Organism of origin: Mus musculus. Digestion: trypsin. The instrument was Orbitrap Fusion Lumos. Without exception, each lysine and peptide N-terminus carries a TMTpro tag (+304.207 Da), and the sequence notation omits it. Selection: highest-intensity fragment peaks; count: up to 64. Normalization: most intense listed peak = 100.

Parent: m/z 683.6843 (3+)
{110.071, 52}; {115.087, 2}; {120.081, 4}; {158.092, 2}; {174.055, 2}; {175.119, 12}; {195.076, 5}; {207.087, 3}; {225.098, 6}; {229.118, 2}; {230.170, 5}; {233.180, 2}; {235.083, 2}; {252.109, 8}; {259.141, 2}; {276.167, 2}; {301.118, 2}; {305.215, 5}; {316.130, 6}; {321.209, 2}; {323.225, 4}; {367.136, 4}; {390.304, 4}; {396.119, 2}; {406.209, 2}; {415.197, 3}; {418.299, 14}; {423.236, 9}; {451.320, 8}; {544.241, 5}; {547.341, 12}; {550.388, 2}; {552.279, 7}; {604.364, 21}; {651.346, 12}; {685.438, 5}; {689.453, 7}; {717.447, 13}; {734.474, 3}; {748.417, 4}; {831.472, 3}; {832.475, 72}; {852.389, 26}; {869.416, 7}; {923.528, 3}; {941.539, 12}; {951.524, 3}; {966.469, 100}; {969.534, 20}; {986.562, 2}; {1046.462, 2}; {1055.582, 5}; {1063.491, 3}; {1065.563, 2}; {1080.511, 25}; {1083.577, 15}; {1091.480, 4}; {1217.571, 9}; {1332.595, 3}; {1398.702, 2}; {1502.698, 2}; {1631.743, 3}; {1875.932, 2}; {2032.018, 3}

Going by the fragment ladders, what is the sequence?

A precursor at m/z 683.6843 with charge 3+ means a neutral mass of 2048.031 Da.

From the C-terminus, the y series, with water plus one proton (19.018) as its origin:
y1 175.119: +156.101 = R
y2 276.167: +101.048 = T
y3 423.236: +147.069 = F
y4 552.279: +129.043 = E
y5 651.346: +99.067 = V
y ion 869.416: +218.070 = a gap that fits A + M(+15.99), or M + S (order open)
y ion 966.469: +97.053 = P
y ion 1080.511: +114.042 = N
y ion 1217.571: +137.060 = H
y ion 1332.595: +115.024 = D
y ion 1502.698: +170.103 = a gap that fits A + V, or G + L/I (order open)
y ion 1631.743: +129.045 = E
Between the last y ion and the whole peptide (MH+): 417.30 = L/I with the terminal +304.21

Start at 1.007 (a proton) and follow the b series from the N-terminus:
b1 418.299: +417.292 = L/I with the terminal +304.21
b2 547.341: +129.042 = E
b3 604.364: +57.023 = G
b4 717.447: +113.083 = L/I
b5 832.475: +115.028 = D
b6 969.534: +137.059 = H
b7 1083.577: +114.043 = N
b9 1398.702: +315.125 = a gap that fits E + W (order open)

That gives LEGLDHNP[218.070]VEFTR; these steps do not settle the rest. Each L may be isoleucine.

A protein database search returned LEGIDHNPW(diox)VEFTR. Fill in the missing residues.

W(diox) weighs 218.069, for the gap of 218.070.
Whole peptide: calculated 2048.029 Da, measured 2048.031.

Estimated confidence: 90%
What each peak is: 175.119 y1, 276.167 y2, 423.236 y3, 552.279 y4, 651.346 y5, 869.416 y6, 966.469 y7, 1080.511 y8, 1217.571 y9, 1332.595 y10, 1502.698 y12, 1631.743 y13, 418.299 b1, 547.341 b2, 604.364 b3, 717.447 b4, 832.475 b5, 969.534 b6, 1083.577 b7, 1398.702 b9, 158.092 y1-NH3, 259.141 y2-NH3, 406.209 y3-NH3, 852.389 y6-NH3, 1063.491 y8-NH3, 951.524 b6-H2O, 1065.563 b7-H2O, 390.304 a1, 689.453 a4, 941.539 a6, 1055.582 a7, 229.118 int(ID), 252.109 int(HN), 316.130 int(PW(diox)), 367.136 int(DHN), 415.197 int(PW(diox)V), 544.241 int(PW(diox)VE), 110.071 immonium H, 120.081 immonium F, 305.215 tag ion